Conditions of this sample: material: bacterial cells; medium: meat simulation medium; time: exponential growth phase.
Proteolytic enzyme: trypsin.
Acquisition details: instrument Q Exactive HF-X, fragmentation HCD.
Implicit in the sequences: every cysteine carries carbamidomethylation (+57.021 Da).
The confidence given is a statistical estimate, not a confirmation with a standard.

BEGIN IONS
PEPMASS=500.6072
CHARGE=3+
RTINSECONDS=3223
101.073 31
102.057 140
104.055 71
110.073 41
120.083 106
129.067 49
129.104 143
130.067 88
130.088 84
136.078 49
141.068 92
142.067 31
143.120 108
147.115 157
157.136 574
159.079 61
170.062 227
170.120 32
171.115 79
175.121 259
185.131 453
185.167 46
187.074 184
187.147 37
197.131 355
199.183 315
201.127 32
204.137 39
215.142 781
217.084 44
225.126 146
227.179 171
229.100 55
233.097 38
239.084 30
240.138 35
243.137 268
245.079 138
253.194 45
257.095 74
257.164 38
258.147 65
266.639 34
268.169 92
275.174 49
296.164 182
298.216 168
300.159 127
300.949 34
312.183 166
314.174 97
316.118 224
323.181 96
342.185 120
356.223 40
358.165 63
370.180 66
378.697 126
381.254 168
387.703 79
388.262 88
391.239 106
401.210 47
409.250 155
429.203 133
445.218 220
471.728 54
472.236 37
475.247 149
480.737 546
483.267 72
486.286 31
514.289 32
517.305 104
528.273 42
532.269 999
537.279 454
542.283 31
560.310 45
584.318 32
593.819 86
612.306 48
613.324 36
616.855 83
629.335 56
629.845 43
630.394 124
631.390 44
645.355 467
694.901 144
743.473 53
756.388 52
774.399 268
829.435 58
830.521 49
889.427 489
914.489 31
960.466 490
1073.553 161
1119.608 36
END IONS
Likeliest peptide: ELALLADELGYHR, very high
Modified residues: none | Formula: C67H106N18O21 | Calculated mass: 1498.7780 Da | Error: +14.5 ppm | Share of listed intensity explained: 72% | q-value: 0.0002 | Observed mass: 1498.800 Da
Peaks accounted for: 102.057 = a1, 110.073 = imm(H), 136.078 = imm(Y), 143.120 = int LG-CO, 157.136 = int LA-CO, 159.079 = int AD-CO, 171.115 = int LG, 175.121 = y1, 185.131 = int LA, 187.074 = int AD, 199.183 = int LL-CO, 215.142 = a2, 217.084 = int DE-CO, 225.126 = b2-H2O, 227.179 = int LL, 243.137 = b2, 245.079 = int DE, 266.639 = y4 2+, 296.164 = b3-H2O, 298.216 = int LAL, 300.159 = int LAD, 312.183 = y2, 314.174 = b3, 316.118 = int ADE, 323.181 = y5 2+, 358.165 = int DEL, 378.697 = y6-H2O 2+, 387.703 = y6 2+, 409.250 = b4-H2O, 429.203 = int LADE, 445.218 = y7 2+, 471.728 = y8-H2O 2+, 475.247 = y3, 480.737 = y8 2+, 528.273 = y9-H2O 2+, 532.269 = y4, 537.279 = y9 2+, 593.819 = y10 2+, 629.335 = y11 2+, 645.355 = y5, 756.388 = y6-H2O, 774.399 = y6, 889.427 = y7, 960.466 = y8, 1073.553 = y9